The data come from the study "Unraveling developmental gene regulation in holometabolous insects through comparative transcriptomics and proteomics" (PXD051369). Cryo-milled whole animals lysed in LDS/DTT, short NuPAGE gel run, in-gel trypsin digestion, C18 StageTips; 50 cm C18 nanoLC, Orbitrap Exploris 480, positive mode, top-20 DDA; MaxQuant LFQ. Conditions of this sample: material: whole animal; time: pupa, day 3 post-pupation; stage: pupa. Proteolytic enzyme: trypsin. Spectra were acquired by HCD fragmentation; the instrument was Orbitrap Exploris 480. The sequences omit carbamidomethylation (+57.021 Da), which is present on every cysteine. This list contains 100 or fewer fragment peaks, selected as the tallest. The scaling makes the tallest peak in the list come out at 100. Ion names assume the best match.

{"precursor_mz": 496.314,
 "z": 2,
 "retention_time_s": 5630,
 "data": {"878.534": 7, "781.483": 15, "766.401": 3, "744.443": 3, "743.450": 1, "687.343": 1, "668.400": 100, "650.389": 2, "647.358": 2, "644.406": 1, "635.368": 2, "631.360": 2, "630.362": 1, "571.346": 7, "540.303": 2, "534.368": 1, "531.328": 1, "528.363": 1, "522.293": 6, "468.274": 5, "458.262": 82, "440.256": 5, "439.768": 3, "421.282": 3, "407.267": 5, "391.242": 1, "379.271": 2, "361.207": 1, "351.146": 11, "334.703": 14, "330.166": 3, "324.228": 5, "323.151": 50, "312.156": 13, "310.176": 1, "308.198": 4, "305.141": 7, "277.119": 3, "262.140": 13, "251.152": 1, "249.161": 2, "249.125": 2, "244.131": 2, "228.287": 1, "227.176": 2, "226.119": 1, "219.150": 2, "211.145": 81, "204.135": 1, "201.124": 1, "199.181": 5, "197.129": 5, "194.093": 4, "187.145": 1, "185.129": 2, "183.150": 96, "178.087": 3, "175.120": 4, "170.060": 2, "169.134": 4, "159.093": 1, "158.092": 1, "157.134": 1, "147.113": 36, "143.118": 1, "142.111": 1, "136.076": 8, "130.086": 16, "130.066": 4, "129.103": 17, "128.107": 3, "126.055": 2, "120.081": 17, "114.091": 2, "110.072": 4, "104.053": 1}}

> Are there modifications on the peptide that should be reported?
Modifications to report: none.

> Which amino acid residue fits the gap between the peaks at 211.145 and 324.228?
Observed difference: 113.083. Matching residue: leucine or isoleucine (L/I). Residue mass: 113.084.

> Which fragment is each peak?
147.113 [y1 +K] | 262.140 [y2 +D] | 361.207 [y3 +V] | 458.262 [y4 +P] | 571.346 [y5 +L] | 668.400 [y6 +P] | 334.703 [y6 2+] | 781.483 [y7 +I] | 391.242 [y7 2+] | 878.534 [y8 +P] | 439.768 [y8 2+] | 211.145 [b2 +LP] | 324.228 [b3 +I] | 421.282 [b4 +P] | 534.368 [b5 +L] | 129.103 [y1-H2O] | 130.086 [y1-NH3] | 244.131 [y2-H2O] | 440.256 [y4-H2O] | 650.389 [y6-H2O] | 183.150 [a2] | 169.134 [internal PV-CO] | 197.129 [internal PV] | 308.198 [internal PIP] | 312.156 [internal PVD] | 407.267 [internal PLPV] | 522.293 [internal PLPVD]

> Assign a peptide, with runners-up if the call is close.
LPIPLPVDK
Reliability: 99%
Close rivals: none in contention

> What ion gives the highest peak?
m/z 668.400 is identified as y6, representing the last 6 residues (PLPVDK), charge 1+.

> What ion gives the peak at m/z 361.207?
The identity of the m/z 361.207 peak is y3: the last 3 residues (VDK), charge 1+.

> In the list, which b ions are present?
b2, b3, b4 and b5.

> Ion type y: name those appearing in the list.
y1, y2, y3, y4, y5, y6, y7 and y8.